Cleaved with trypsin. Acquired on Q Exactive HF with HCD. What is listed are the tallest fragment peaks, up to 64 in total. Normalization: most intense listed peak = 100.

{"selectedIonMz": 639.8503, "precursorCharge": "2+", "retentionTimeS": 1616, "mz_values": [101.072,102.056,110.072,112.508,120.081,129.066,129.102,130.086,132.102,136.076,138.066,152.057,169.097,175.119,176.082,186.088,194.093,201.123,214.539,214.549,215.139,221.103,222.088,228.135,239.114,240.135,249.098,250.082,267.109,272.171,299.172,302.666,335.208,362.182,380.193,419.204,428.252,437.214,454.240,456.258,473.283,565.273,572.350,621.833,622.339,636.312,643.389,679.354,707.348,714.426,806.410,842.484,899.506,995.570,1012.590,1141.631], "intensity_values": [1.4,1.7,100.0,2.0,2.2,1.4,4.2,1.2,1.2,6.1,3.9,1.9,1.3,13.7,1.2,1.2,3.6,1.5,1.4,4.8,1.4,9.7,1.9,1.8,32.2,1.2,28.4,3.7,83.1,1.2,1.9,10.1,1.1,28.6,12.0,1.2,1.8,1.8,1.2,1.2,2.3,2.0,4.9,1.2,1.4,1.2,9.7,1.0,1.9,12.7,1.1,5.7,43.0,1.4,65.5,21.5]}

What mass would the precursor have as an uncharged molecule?
Neutral mass: 1277.686 Da; formula: (m/z − 1.00728) × 2.

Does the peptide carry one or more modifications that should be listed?
No modification to report.

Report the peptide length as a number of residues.
12 residues long.

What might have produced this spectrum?
- HEIGQAAVNALR	99%

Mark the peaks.
175.119 = y1 +R; 473.283 = y4 +NAL; 572.350 = y5 +V; 643.389 = y6 +A; 714.426 = y7 +A; 842.484 = y8 +Q; 899.506 = y9 +G; 1012.590 = y10 +I; 1141.631 = y11 +E; 267.109 = b2 +HE; 380.193 = b3 +I; 437.214 = b4 +G; 565.273 = b5 +Q; 636.312 = b6 +A; 707.348 = b7 +A; 806.410 = b8 +V; 456.258 = y4-NH3; 995.570 = y10-NH3; 249.098 = b2-H2O; 362.182 = b3-H2O; 419.204 = b4-H2O; 239.114 = a2; 679.354 = a7; 186.088 = internal-GQ; 299.172 = internal-IGQ; 101.072 = imm Q; 102.056 = imm E; 110.072 = imm H

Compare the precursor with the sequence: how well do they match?
Using the theoretical m/z of 639.8493, one obtains an error of +1.6 ppm.

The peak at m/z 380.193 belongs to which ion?
The ion b3 accounts for m/z 380.193: the first 3 residues (HEI), charge 1+.

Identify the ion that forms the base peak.
That peak, m/z 110.072, is imm H: the immonium ion of histidine.